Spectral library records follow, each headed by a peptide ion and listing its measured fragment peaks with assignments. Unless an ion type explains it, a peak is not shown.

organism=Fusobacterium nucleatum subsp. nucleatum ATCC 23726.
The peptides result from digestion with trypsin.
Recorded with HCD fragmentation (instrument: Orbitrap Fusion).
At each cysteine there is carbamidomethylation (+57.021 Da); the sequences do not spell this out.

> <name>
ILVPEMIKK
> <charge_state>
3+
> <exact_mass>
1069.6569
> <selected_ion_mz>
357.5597
102.055 = 3% immonium E
104.053 = 4% immonium M
129.102 = 100% y1-H2O
130.086 = 29% y1-NH3
147.113 = 43% y1
199.181 = 63% a2
227.176 = 28% b2
257.198 = 10% y2-H2O
258.182 = 4% y2-NH3
275.208 = 29% y2
373.218 = 10% y6++
374.175 = 3% int. EMI
388.292 = 9% y3
471.227 = 8% int. PEMI
519.332 = 13% y4
630.365 = 5% y5-H2O
648.375 = 15% y5
745.427 = 10% y6
Match confidence: near certain